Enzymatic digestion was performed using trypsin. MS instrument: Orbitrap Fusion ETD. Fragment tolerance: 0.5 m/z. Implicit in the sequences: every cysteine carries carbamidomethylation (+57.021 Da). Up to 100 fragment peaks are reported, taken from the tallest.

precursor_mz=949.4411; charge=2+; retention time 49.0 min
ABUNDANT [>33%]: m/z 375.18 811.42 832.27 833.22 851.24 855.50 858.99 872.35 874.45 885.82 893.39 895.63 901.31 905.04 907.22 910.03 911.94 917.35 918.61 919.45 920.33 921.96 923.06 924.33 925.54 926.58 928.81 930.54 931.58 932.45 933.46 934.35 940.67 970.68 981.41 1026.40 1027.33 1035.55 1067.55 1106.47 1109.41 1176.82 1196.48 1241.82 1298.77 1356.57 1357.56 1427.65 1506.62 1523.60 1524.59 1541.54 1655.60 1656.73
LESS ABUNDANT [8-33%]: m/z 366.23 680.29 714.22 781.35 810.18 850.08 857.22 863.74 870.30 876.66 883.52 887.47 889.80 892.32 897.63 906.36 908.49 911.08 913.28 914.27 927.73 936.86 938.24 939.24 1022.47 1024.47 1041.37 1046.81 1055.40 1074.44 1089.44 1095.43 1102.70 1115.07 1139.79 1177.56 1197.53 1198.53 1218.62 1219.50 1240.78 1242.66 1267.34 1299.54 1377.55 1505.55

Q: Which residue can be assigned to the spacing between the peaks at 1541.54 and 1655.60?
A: The difference is 114.06, which corresponds to asparagine (N), residue mass 114.04.

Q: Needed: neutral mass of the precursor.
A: Neutral mass: 1896.868 Da; formula: (m/z − 1.00728) × 2.

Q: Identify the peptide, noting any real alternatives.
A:
1. NKNNACGITNMASFPKM (99%)

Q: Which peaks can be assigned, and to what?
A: 375.18 y3 | 680.29 y6 | 714.22 y13^2+ | 811.42 y7 | 872.35 b8 | 883.52 y16-H2O^2+ | 892.32 y16^2+ | 940.67 parent-H2O^2+ | 1026.40 y9 | 1027.33 y9 iso1 | 1196.48 y11 | 1197.53 y11 iso1 | 1356.57 y12 | 1357.56 y12 iso1 | 1427.65 y13 | 1505.55 b14-H2O | 1523.60 b14 | 1524.59 b14 iso1 | 1541.54 y14 | 1655.60 y15 | 1656.73 y15 iso1

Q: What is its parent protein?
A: Cathepsin K (Ctsk, P55097), residues 313 to 329.

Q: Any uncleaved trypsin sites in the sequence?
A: The enzyme failed to cut after K2 and K16, giving a count of 2.